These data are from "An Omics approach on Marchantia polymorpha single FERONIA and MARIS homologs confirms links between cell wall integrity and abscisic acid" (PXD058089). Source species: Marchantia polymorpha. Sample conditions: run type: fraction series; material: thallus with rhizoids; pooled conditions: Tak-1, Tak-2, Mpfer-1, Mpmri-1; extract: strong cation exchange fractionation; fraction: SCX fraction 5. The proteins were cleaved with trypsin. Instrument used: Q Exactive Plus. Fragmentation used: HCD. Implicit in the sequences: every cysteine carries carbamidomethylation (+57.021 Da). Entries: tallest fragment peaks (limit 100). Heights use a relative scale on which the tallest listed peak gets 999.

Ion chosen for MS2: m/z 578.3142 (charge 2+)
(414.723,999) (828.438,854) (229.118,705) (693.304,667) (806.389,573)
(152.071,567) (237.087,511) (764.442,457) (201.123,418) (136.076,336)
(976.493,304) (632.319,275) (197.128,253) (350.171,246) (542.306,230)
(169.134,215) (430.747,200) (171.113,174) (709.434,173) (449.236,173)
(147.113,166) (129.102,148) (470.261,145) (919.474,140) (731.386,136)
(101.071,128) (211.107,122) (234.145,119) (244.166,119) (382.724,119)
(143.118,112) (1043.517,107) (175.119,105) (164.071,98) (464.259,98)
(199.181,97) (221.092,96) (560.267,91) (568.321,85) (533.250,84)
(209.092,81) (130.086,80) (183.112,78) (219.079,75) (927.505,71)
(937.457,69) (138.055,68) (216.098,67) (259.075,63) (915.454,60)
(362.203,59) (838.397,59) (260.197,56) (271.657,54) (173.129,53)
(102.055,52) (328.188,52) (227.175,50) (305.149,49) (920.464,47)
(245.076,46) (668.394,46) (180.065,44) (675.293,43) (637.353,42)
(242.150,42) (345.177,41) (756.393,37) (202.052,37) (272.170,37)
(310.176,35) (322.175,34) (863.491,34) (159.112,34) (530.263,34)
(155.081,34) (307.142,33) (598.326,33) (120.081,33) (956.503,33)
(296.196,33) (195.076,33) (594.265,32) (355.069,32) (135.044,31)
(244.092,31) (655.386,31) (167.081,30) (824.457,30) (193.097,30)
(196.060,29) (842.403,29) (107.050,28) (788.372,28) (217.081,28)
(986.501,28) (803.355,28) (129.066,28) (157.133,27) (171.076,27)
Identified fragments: {"y7^2": 414.723, "y7": 828.438, "b2": 229.118, "y7-CH4SO": 764.442, "a2": 201.123, "y5": 632.319, "y6": 731.386, "b2-H2O": 211.107, "y7-CH4SO^2": 382.724, "y1": 175.119, "y8^2": 464.259, "y5-CH4SO": 568.321, "y4": 533.250, "y8": 927.505, "a1": 102.055, "b3": 328.188, "y2": 272.170, "b3-H2O": 310.176, "int VVP": 296.196}
Best hit: EVVPVVM[Oxidation]NPR - 99%
Modified residues: oxidation on M7
Monoisotopic mass: 1154.6118 Da
Share of listed intensity explained: 36%
Backbone bonds with an ion: 7 of 9
Order taken from the database: E1-V2, M7-N8